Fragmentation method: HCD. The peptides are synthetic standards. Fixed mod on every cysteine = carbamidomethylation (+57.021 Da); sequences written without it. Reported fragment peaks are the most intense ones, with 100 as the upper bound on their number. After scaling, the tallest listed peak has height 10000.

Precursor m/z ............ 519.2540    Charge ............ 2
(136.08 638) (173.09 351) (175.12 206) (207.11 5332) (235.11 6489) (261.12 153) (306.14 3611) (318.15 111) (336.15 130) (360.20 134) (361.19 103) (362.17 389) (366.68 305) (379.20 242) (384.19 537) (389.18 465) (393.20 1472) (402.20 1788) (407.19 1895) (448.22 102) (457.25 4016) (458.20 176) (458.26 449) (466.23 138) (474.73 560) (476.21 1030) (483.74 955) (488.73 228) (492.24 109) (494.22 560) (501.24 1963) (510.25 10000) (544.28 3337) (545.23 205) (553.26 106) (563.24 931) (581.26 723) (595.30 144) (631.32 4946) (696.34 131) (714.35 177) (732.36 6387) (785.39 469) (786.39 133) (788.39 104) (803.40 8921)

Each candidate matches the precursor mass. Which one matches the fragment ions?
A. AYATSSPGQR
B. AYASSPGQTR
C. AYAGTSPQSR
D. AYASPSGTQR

Answer: A
Ion types: b and y; matched: 15 for A, 8 for B, 8 for C and 8 for D.

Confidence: 0.99
Fragment assignments: {"Imm-Y": 136.08, "int AT": 173.09, "y1": 175.12, "a2": 207.11, "b2": 235.11, "b3": 306.14, "int YAT-H2O": 318.15, "int YAT": 336.15, "y3": 360.20, "y7^2+": 366.68, "a4": 379.20, "b4-H2O": 389.18, "y8-H2O^2+": 393.20, "y8^2+": 402.20, "b4": 407.19, "y4": 457.25, "a5": 466.23, "y9-H2O^2+": 474.73, "b5-H2O": 476.21, "y9^2+": 483.74, "b5": 494.22, "p-H2O^2+": 510.25, "y5": 544.28, "a6": 553.26, "b6-H2O": 563.24, "b6": 581.26, "y6": 631.32, "y7-H2O": 714.35, "y7": 732.36, "y8-H2O": 785.39, "y8": 803.40}